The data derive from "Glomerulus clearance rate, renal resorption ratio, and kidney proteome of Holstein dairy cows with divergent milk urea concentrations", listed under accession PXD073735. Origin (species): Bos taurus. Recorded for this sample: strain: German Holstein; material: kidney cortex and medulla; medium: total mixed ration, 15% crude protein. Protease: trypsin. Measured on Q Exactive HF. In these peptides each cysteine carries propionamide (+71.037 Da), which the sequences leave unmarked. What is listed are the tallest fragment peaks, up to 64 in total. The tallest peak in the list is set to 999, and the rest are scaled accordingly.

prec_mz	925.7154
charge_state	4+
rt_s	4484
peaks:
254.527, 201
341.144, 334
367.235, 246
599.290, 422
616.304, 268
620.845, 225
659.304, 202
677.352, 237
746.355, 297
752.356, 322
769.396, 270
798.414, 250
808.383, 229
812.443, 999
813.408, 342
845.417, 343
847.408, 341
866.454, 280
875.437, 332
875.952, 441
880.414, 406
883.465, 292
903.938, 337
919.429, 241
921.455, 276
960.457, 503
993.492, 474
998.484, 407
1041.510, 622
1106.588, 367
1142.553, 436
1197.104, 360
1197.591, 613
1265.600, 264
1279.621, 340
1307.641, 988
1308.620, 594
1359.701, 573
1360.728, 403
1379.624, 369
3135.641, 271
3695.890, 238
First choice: RQQADFVDLSFPTISSTGPN[Deamidated]GAIIHYAPVPETNR
Conf.: high, 85%
Other possibilities: none
Mods: deamidation on N20
Monoisotopic mass: 3698.8329 Da
Error: -0.1 ppm
Matched intensity: 41%
Backbone bonds with an ion: 10 of 33
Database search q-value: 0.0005
Protein match: Xaa-Pro aminopeptidase 1 (XPNPEP1, Q1JPJ2)
Position in protein: 371-404
Protein's organism: Bos taurus
Order not fixed by the main ion series: R1-D5, L9-F11, P12-I14, S15-G18, P19-N20, G21-Y26, A27-V29, P30-R34
Fragment matches:
616.304,y5
883.465,y8
769.396,y14(2+)
875.437,y16(2+)
1041.510,y20(2+)
1197.104,y23(2+)
798.414,y23(3+)
599.290,b5
746.355,b6
845.417,b7
960.457,b8
1307.641,b11
1279.621,y11-17
866.454,y16-18(2+)
1142.553,b10-18
921.455,precursor-17(4+)
341.144,internal PN[Deamidated]GA